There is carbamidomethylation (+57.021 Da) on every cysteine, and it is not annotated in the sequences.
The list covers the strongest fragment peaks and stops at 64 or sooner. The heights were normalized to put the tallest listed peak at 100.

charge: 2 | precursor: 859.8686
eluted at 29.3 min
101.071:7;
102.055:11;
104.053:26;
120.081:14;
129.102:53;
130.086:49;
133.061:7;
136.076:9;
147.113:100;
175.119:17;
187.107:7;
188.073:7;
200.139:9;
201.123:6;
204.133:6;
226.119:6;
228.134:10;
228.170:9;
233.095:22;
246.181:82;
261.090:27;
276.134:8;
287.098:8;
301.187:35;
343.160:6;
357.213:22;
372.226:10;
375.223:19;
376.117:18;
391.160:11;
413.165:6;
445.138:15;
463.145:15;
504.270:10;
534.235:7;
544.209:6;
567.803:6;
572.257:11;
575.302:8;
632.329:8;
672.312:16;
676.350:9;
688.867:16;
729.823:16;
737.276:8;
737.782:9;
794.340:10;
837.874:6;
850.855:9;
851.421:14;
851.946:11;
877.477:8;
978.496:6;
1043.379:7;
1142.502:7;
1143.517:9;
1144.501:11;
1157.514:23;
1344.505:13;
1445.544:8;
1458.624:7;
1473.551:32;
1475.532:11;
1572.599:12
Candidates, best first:
1) MEDSVGCLETAEEVK, carrying a sodium ion in place of a proton (+21.982 Da) at an undetermined site	90%
From protein: Myosin-9 (MYH9, P35579); Residues: 1373-1387; Protein's organism: Homo sapiens; Neutral mass: 1717.723 Da
Assigned peaks:
* 147.113 = y1
* 246.181 = y2
* 129.102 = y1-H2O
* 130.086 = y1-NH3
* 1473.551 = b13
* 261.090 = b2
* 104.053 = M immonium
* 1157.514 = y10
* 233.095 = a2
* 357.213 = y3-H2O
* 375.223 = y3
* 376.117 = b3
* 729.823 = y13^2+
* 672.312 = y12^2+
* 445.138 = b4-H2O
* 463.145 = b4
* 1344.505 = b12
* 102.055 = E immonium
* 504.270 = y4
* 794.340 = y14^2+
* 850.855 = p-H2O^2+
* 228.170 = y2-H2O
* 676.350 = y6
* 575.302 = y5
* 1445.544 = a13
* 1043.379 = b9
* 1458.624 = y13
* 187.107 = internal SV
* 544.209 = b5-H2O

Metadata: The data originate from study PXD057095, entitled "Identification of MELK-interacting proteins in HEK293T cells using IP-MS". Sample source (organism): Homo sapiens. Recorded for this sample: strain: HEK293T; material: cell lysate; extract: anti-FLAG immunoprecipitate, 3×FLAG peptide eluate; time: 48 h after transfection. Digestion: trypsin. Tandem mass spectra were obtained on Q Exactive HF by means of HCD fragmentation.